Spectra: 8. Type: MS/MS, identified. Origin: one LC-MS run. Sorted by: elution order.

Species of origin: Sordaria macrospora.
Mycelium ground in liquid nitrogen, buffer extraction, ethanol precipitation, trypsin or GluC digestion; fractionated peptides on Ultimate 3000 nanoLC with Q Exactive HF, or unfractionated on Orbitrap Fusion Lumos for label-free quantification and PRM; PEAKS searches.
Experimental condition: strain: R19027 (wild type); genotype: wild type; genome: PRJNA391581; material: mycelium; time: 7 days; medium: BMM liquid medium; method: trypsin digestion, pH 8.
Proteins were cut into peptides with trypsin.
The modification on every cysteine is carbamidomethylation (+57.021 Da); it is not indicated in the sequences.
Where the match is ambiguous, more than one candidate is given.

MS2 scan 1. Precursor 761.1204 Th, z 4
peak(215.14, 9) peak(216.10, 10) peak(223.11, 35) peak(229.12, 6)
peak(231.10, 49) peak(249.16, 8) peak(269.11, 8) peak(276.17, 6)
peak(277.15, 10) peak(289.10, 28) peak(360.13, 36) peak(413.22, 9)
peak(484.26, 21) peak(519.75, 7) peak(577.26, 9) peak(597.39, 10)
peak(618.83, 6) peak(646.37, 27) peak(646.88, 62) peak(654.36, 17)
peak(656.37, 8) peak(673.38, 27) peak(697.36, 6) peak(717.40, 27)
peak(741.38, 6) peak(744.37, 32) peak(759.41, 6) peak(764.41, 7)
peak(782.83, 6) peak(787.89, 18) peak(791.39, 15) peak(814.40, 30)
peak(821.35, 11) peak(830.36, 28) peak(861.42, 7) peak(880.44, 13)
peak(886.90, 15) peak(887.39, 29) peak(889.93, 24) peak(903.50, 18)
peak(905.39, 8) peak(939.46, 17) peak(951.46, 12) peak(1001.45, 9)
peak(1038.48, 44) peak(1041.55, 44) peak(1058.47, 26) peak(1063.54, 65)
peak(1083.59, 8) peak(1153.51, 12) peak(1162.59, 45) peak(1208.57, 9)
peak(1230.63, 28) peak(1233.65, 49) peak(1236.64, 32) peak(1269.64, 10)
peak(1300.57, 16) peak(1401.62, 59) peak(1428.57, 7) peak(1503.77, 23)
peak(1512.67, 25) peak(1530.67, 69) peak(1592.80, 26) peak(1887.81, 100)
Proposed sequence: LKELIDSQNLDLEETFDSHCGIAHTR, 0.99
Peak identities: y16 (1887.81) | y13 (1530.67) | y12 (1401.62) | y9 (1038.48) | b9 (1041.55) | y7 (814.40) | y14 2+ (830.36) | y13-H2O (1512.67) | y4 (484.26) | y6 (654.36) | y11 (1300.57) | y15 2+ (886.90) | y8 (951.46) | y10 (1153.51) | y14-H2O 2+ (821.35) | b11 (1269.64) | b5 (597.39) | y10 2+ (577.26) | y3 (413.22) | y9 2+ (519.75) | y2 (276.17)

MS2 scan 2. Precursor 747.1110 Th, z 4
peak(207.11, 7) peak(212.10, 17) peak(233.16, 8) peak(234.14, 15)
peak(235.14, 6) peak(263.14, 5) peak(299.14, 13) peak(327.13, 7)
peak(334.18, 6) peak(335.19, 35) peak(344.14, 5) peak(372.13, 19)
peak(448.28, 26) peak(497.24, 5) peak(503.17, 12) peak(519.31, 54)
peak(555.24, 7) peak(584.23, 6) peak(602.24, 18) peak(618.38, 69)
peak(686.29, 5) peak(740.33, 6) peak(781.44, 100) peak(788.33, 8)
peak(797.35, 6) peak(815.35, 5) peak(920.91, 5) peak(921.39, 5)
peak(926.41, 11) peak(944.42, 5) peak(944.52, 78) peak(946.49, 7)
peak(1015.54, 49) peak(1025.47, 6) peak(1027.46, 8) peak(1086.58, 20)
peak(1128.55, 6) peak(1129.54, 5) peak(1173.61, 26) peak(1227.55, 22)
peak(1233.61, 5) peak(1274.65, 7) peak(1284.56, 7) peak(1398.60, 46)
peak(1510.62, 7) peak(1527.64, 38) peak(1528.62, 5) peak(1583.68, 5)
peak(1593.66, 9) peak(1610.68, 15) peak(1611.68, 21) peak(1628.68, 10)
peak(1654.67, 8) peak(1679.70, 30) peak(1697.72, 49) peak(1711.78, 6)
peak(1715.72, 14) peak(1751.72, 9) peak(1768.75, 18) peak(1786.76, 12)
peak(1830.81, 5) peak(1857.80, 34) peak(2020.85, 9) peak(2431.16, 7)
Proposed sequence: ALPNCMVWRPADGNETSAAYYVALTSK, 0.90
Peak identities: y7 (781.44) | y8 (944.52) | y6 (618.38) | y5 (519.31) | y9 (1015.54) | y3 (335.19) | y11 (1173.61) | y4 (448.28) | y10 (1086.58) | int(PNC) (372.13) | int(PNCMV) (602.24) | int(PN) (212.10) | y2 (234.14) | int(YY-CO) (299.14) | int(PNCM) (503.17) | int(PNCMVW) (788.33) | int(YY) (327.13) | int(YVA) (334.18) | int(YV-CO) (235.14) | int(PADGNE) (584.23) | b15 (1711.78) | int(AYYV) (497.24) | int(YV) (263.14)

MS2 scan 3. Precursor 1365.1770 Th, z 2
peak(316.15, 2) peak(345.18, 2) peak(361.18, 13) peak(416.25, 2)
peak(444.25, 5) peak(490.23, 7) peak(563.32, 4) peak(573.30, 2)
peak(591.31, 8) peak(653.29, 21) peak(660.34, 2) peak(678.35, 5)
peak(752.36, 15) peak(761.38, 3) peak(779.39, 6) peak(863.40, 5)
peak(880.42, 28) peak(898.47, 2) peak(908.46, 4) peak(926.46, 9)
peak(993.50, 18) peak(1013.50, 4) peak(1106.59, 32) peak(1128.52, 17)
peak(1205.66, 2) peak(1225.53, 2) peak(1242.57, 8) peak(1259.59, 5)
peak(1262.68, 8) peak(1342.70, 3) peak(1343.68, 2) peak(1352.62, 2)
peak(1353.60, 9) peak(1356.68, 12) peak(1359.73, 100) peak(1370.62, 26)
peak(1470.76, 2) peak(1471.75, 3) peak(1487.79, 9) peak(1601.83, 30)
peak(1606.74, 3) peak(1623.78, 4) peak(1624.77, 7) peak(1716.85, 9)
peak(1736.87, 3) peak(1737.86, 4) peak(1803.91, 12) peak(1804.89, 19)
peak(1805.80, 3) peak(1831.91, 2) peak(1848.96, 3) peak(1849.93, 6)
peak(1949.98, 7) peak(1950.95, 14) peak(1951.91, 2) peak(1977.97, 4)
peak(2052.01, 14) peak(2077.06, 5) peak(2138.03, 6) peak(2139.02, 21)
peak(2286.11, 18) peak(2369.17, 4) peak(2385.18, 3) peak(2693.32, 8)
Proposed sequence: KSEVFSTFSDNQPGVLIQVYEGER, 0.99
Peak identities: y12 (1359.73) | y9 (1106.59) | y14 (1601.83) | y7 (880.42) | b12 (1370.62) | y5 (653.29) | y19 (2139.02) | y8 (993.50) | y20 (2286.11) | b10 (1128.52) | y6 (752.36) | y17 (1950.95) | y18 (2052.01) | y3 (361.18) | prec-NH3 2+ (1356.68) | y15 (1716.85) | b12-NH3 (1353.60) | y13 (1487.79) | b8 (926.46) | b5 (591.31) | b11 (1242.57) | y11 (1262.68) | y4 (490.23) | b15 iso1 (1624.77) | b7 (779.39) | b17 (1849.93) | b19 (2077.06) | b6 (678.35) | b4 (444.25) | y7-NH3 (863.40) | a5 (563.32) | b15 (1623.78) | b9 (1013.50) | b21 (2369.17) | b8-H2O (908.46) | b15-NH3 (1606.74) | y12-NH3 (1342.70) | y21 (2385.18) | b7-H2O (761.38) | a8 (898.47) | b6-H2O (660.34) | b12-H2O (1352.62) | y10 (1205.66) | int(SEV) (316.15) | a4 (416.25) | y13-NH3 (1470.76) | b5-H2O (573.30) | b17-H2O (1831.91) | b11-NH3 (1225.53) | b3 (345.18)

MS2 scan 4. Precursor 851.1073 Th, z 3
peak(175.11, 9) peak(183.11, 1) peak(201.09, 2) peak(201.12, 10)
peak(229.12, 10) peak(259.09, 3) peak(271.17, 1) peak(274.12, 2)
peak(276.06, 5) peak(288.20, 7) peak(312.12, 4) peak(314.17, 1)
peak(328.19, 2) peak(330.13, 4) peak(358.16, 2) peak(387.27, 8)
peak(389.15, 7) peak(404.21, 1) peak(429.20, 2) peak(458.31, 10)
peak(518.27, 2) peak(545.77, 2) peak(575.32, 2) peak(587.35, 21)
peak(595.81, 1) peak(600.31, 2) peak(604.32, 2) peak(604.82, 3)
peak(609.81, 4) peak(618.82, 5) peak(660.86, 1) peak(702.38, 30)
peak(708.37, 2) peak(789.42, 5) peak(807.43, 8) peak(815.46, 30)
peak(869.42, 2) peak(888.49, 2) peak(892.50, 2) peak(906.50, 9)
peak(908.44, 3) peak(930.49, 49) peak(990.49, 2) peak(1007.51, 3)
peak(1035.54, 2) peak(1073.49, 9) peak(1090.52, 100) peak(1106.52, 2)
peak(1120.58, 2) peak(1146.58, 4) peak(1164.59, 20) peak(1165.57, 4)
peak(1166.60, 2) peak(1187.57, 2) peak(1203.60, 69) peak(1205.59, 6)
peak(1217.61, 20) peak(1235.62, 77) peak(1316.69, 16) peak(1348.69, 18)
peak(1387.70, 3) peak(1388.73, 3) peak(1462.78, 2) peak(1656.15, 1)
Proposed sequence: EVVKHDVVEEAILCDIDEAVIR, 0.99
Peak identities: y9 (1090.52) | b11 (1235.62) | y10 (1203.60) | y8 (930.49) | y6 (702.38) | y7 (815.46) | y5 (587.35) | b10 (1164.59) | b11-H2O (1217.61) | b12 (1348.69) | y11 (1316.69) | y4 (458.31) | b2 (229.12) | a2 (201.12) | b8 (906.50) | y9-NH3 (1073.49) | b7 (807.43) | y3 (387.27) | y2 (288.20) | int(LCD) (389.15) | b7-H2O (789.42) | int(CD) (276.06) | int(EEA-H2O) (312.12) | b10-H2O (1146.58) | int(EEA) (330.13) | int(EE) (259.09) | int(LC) (274.12) | int(EA) (201.09) | b6 (708.37) | b9 2+ (518.27) | b9 (1035.54) | b5-H2O (575.32) | int(VEEA) (429.20) | b8-H2O (888.49) | b3 (328.19) | b7 2+ (404.21) | y2-NH3 (271.17) | int(DVV) (314.17)

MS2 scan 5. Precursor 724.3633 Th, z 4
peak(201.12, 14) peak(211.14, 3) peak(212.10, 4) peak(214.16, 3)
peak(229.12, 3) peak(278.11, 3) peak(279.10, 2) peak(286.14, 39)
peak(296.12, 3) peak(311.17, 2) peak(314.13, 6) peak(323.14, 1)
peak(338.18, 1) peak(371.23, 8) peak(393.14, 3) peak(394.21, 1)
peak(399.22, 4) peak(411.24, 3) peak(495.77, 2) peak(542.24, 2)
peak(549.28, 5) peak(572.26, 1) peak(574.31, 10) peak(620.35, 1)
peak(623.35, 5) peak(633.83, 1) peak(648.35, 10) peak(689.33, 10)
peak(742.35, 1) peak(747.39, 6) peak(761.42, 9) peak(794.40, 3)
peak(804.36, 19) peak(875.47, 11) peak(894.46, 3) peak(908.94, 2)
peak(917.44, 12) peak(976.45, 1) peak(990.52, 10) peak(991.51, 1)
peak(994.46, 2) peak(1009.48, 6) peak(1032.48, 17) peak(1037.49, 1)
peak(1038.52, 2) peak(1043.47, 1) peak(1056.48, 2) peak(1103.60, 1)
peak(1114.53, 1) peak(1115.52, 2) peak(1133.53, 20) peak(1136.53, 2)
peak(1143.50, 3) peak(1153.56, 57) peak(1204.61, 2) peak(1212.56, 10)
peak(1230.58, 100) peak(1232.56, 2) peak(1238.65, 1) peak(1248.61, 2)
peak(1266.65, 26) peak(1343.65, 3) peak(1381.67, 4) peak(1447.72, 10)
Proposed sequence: GLDIPNVTHVINYDLPTDIDDYVHR, 0.90
Peak identities: y10 (1230.58) | b3 (286.14) | y9 (1133.53) | y6 (804.36) | y8 (1032.48) | int(VT) (201.12) | y7 (917.44) | y5 (689.33) | y4 (574.31) | y10-H2O (1212.56) | int(PNVTHV) (648.35) | prec 2+ (1447.72) | a4 (371.23) | int(PTD) (314.13) | int(PNVTH) (549.28) | int(PN) (212.10) | b4 (399.22) | int(LD) (229.12) | int(NY) (278.11) | int(IP) (211.14) | y3 (411.24) | int(NYD) (393.14) | int(PTD-H2O) (296.12) | y11 (1343.65) | y21 2+ (1248.61) | int(PTDID) (542.24) | int(PNV) (311.17) | int(YD) (279.10) | y9-H2O (1115.52) | int(VTH) (338.18)

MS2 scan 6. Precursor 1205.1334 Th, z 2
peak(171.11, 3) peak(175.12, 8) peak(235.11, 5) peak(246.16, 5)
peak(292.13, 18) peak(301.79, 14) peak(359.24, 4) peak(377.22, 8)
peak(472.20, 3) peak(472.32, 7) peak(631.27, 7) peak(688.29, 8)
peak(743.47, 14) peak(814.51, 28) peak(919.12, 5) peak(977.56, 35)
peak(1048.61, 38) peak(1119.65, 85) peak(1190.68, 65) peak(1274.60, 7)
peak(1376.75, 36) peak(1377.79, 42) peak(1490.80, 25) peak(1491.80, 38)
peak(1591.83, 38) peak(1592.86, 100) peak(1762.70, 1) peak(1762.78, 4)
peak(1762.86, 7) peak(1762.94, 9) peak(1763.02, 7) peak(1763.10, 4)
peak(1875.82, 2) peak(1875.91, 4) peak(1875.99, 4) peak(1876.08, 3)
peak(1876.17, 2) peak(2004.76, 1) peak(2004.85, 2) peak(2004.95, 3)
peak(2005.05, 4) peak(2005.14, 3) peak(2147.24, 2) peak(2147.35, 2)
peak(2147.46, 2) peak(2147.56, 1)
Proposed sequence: AYGIENGLTNWAAAYATGLLLAR, 0.99
Peak identities: y11 (1119.65) | y12 (1190.68) | y10 (1048.61) | y14 iso1 (1491.80) | y15 (1591.83) | y13 (1376.75) | y9 (977.56) | y8 (814.51) | y14 (1490.80) | b3 (292.13) | y7 (743.47) | y1 (175.12) | b7-NH3 (688.29) | b6-NH3 (631.27) | y4 (472.32) | y2 (246.16) | b2 (235.11) | y3 (359.24) | y18 (1875.99) | y19 (2005.05) | int(GI) (171.11)

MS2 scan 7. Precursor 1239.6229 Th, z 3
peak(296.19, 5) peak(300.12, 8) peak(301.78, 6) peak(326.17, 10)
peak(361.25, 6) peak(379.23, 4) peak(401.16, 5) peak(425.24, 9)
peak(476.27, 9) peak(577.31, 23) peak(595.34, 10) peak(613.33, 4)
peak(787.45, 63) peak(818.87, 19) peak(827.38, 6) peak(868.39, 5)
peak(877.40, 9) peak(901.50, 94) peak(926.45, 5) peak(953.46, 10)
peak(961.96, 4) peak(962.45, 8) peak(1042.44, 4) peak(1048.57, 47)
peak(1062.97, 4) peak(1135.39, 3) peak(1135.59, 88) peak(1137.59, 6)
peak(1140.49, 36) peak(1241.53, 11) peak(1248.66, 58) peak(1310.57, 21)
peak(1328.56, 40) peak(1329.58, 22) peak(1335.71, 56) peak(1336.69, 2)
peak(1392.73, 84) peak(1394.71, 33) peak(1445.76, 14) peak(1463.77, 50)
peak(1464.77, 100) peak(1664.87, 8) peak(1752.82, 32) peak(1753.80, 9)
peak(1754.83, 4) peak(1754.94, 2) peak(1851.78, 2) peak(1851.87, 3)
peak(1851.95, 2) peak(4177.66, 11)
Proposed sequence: NDGNPATHSFVTSPDLVVAMSIAGSLSFNPLTDTLK, 0.99
Peak identities: y8 (901.50) | y10 (1135.59) | y13 (1392.73) | y7 (787.45) | y11 (1248.66) | y12 (1335.71) | y14 (1463.77) | y9 (1048.57) | b13 (1328.56) | b11 (1140.49) | b17 (1752.82) | y5 (577.31) | b13-H2O (1310.57) | b16-NH3 2+ (818.87) | y14-H2O (1445.76) | b12 (1241.53) | int(PDL) (326.17) | b19-NH3 2+ (953.46) | int(PDLV) (425.24) | y4 (476.27) | int(SPD) (300.12) | b19 2+ iso1 (962.45) | y22-H2O 2+ (1137.59) | y3 (361.25) | b16 2+ (827.38) | b18 2+ (926.45) | b17-NH3 2+ (868.39) | b19 2+ (961.96) | b18 (1851.87)

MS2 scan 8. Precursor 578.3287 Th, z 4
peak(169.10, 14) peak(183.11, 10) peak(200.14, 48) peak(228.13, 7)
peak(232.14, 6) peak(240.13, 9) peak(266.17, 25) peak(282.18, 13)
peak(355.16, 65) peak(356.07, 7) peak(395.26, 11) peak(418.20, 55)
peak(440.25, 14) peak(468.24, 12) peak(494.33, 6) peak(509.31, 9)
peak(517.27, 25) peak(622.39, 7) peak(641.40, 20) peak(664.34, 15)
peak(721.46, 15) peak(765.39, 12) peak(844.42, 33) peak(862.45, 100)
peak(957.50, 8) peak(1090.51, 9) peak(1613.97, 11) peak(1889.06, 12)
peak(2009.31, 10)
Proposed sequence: NLPIALVFLPAADIPTFVGEGR, 0.90
Peak identities: y8 (862.45) | int(PAAD) (355.16) | y4 (418.20) | a2 (200.14) | y8-H2O (844.42) | y5 (517.27) | int(PIALVF) (641.40) | b7 (721.46) | y6 (664.34) | int(PA) (169.10) | int(PIA) (282.18) | int(PAADI) (468.24) | y7 (765.39) | int(LPIA) (395.26) | b5 (509.31) | int(PAA) (240.13) | b6 (622.39) | b2 (228.13) | int(PIALV) (494.33) | y2 (232.14)